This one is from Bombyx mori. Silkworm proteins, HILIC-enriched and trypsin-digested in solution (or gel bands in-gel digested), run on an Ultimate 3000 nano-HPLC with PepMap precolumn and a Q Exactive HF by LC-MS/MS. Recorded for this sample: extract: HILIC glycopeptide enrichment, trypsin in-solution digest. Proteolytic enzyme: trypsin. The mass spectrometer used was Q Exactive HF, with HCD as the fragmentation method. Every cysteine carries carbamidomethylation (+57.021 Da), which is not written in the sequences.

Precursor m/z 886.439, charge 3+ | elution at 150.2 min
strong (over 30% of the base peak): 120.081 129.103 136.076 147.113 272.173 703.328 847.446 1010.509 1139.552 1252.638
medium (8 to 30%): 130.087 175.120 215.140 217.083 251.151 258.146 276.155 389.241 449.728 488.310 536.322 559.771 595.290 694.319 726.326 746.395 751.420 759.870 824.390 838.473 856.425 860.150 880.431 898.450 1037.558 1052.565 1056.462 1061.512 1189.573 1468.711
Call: IHTIASQM(ox)YGASEIEYTEEVLEK
Reliability: very strong
Calculated monoisotopic mass: 2656.2578 Da
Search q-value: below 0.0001
Peak assignments: y1-18 129.103; y1-17 130.087; immonium Y 136.076; y1 147.113; int(TI) 215.140; int(SE) 217.083; b2 251.151; y2-18 258.146; y2 276.155; y3 389.241; b8^2 449.728; y4 488.310; b5 536.322; b10^2 559.771; b11^2 595.290; b13-18^2 694.319; b13^2 703.328; y6 746.395; b7 751.420; b14^2 759.870; b15^2 824.390; y7 847.446; b8 898.450; y8 1010.509; b9 1061.512; y9 1139.552; b11 1189.573; y10 1252.638; y12 1468.711